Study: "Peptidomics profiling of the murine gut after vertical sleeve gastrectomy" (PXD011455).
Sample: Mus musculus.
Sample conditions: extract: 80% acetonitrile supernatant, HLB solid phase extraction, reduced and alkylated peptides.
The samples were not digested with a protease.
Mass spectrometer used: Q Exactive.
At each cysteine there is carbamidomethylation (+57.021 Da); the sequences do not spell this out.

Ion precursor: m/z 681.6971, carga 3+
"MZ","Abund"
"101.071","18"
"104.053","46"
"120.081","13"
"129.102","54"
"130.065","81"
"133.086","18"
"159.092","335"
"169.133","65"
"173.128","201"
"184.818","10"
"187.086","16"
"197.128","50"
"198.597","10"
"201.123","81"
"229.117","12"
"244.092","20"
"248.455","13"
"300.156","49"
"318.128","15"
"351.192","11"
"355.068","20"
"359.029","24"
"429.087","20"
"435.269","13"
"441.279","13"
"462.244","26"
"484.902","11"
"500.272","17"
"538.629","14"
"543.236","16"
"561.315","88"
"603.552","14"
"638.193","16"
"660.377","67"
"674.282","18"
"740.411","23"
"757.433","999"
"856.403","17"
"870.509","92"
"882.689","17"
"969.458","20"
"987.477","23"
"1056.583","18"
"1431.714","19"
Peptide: TVLDAIDQMWLPVVRTW - 99%
PTMs: none
Elemental formula: C95H147N23O25S
Calculated mass: 2042.0659 Da
Explained intensity: 84%
Cleavages seen: 8 of 16
Protein match: Phosphoglycerate mutase 1 (Pgam1, Q9DBJ1)
Location: 69-85
Species: Mus musculus
Observed mass: 2042.069 Da
Stretches of unproven order: T1-V2, L3-A5, I6-M9, R15-W17
Fragment annotation:
462.244  y3
561.315  y4
660.377  y5
757.433  y6
870.509  y7
1056.583  y8
201.123  b2
500.272  b5
987.477  b9
187.086  y1-H2O
740.411  y6-NH3
969.458  b9-H2O
173.128  a2
169.133  int(PV-CO)
197.128  int(PV)
229.117  int(LD)
244.092  int(DQ)
300.156  int(LDA)
318.128  int(MW)
101.071  Q immonium
104.053  M immonium
159.092  W immonium